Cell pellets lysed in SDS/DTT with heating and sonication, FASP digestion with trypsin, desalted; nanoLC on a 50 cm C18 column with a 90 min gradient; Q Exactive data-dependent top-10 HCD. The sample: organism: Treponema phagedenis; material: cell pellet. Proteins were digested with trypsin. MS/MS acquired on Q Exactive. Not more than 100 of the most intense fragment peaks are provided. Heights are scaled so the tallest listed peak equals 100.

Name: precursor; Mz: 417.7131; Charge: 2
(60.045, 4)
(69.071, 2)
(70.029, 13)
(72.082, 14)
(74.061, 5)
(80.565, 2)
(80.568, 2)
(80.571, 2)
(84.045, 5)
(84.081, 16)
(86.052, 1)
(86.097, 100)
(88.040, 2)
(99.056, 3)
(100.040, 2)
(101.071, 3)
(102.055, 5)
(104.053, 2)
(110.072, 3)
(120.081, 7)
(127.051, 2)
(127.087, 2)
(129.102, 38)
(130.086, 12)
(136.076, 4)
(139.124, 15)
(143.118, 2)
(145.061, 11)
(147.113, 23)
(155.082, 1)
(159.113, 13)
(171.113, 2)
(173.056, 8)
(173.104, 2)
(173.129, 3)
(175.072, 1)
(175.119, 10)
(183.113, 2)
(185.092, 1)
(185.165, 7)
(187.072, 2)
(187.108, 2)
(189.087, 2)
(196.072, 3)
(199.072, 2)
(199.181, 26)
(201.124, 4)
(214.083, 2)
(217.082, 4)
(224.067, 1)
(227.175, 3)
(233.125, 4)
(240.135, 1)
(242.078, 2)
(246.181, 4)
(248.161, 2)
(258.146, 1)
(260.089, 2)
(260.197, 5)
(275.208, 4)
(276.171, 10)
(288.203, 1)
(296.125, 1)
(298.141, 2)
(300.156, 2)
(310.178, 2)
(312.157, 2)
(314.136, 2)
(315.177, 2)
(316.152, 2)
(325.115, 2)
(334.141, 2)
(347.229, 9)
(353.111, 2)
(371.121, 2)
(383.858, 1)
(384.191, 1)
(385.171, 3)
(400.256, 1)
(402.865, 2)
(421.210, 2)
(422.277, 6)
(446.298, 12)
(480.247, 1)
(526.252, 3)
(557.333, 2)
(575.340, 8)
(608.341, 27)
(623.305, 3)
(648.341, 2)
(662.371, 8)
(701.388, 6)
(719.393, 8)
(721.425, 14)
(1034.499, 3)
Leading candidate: N(deam)GSEVSIK (99%)
Chemical formula: C34H59N9O15
Monoisotopic mass: 833.4131 Da
Error: -1.7 ppm
Bond coverage: 7 of 7
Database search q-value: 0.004
Residues the ladder does not order: none
Interpreted peaks: 60.045 -> imm. S | 72.082 -> imm. V | 84.045 -> imm. E-H2O | 84.081 -> imm. K-NH3 | 86.097 -> imm. L/I | 88.040 -> a1 | 102.055 -> imm. E | 129.102 -> y1-H2O | 130.086 -> y1-NH3 | 145.061 -> a2 | 147.113 -> y1 | 159.113 -> internal-VS-CO | 173.056 -> b2 | 173.129 -> internal-SI-CO | 183.113 -> internal-SI-H2O | 187.108 -> internal-VS | 189.087 -> internal-SE-CO | 199.072 -> internal-SE-H2O | 201.124 -> internal-SI | 217.082 -> internal-SE | 242.078 -> b3-H2O | 260.089 -> b3 | 260.197 -> y2 | 298.141 -> internal-SEV-H2O | 316.152 -> internal-SEV | 347.229 -> y3 | 371.121 -> b4-H2O | 446.298 -> y4 | 557.333 -> y5-H2O | 575.340 -> y5 | 662.371 -> y6 | 701.388 -> y7-H2O | 719.393 -> y7